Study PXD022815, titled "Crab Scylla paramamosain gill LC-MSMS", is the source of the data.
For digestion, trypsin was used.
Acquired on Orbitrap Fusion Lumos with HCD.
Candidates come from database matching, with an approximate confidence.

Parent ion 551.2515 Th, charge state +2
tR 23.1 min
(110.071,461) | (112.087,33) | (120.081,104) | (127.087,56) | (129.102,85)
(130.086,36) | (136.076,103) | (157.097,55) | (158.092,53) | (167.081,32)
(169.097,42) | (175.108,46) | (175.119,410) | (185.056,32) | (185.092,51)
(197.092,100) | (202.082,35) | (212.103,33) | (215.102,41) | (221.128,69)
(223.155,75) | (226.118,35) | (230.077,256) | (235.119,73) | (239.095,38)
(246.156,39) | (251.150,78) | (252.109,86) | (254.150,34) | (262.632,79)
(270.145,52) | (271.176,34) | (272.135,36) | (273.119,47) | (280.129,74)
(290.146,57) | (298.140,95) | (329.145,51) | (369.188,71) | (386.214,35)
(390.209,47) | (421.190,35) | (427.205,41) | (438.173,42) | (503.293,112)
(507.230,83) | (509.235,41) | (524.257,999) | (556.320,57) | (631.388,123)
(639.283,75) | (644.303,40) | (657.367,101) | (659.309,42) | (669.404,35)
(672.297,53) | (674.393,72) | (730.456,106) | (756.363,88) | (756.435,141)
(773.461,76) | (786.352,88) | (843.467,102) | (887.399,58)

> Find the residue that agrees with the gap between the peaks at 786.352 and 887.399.
Peak-to-peak difference 101.047; matches threonine (T), residue mass 101.048.

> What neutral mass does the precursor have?
M = (m/z − 1.00728) × 2 = 1100.488 Da.

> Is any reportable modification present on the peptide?
Yes; acetylation on the N-terminus.

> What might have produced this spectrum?
[Acetyl]-ATTFDPHDR
Confidence in the match: 99%

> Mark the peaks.
524.257 = y4+, 110.071 = imm. H, 175.119 = y1+, 120.081 = imm. F, 197.092 = b2-H2O+, 298.140 = b3-H2O+, 786.352 = y6+, 507.230 = y4-NH3+, 262.632 = y4++, 639.283 = y5+, 235.119 = int(PH), 887.399 = y7+, 290.146 = y2+, 158.092 = y1-NH3+, 273.119 = y2-NH3+, 215.102 = b2+, 427.205 = y3+, 272.135 = y2-H2O+, 112.087 = imm. R-NH3